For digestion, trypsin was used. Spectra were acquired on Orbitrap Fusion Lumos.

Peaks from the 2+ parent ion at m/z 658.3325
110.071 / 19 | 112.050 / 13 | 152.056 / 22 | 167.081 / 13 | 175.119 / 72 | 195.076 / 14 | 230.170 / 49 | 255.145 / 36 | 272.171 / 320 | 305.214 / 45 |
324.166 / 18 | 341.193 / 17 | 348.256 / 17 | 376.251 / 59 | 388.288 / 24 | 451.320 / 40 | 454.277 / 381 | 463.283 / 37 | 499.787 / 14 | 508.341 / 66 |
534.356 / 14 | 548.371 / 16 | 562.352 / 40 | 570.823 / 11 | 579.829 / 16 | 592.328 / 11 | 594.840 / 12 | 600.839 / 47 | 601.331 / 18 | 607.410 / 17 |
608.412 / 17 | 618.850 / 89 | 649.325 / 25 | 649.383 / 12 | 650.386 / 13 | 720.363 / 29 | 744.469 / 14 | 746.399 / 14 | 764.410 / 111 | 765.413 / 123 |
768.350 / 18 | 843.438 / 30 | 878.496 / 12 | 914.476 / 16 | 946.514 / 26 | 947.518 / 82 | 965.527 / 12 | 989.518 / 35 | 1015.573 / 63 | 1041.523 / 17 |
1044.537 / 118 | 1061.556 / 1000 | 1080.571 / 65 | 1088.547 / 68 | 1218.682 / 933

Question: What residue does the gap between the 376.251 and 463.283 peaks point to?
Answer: Observed difference: 87.032. Matching residue: serine (S). Residue mass: 87.032.

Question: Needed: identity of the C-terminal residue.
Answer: Arginine, symbol R.

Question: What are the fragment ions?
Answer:
175.12 y1
255.15 y2-NH3
272.17 y2
305.21 whole tag
341.19 y3-H3PO4
348.26 a1
376.25 b1
454.28 y4-H3PO4
463.28 b2
534.36 a3
562.35 b3
649.33 precursor-H2O++
649.38 b4
746.40 b5-H2O
764.41 b5
946.51 b7-H3PO4

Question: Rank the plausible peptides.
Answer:
- [+304.2071]-ASVSDLS[+79.9663]PR - 99%

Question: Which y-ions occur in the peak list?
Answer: y1 and y2.

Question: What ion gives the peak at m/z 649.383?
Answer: The peak at m/z 649.383 comes from b4, that is, the first 4 residues (ASVS), charge 1+.

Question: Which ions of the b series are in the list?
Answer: b1, b2, b3, b4 and b5.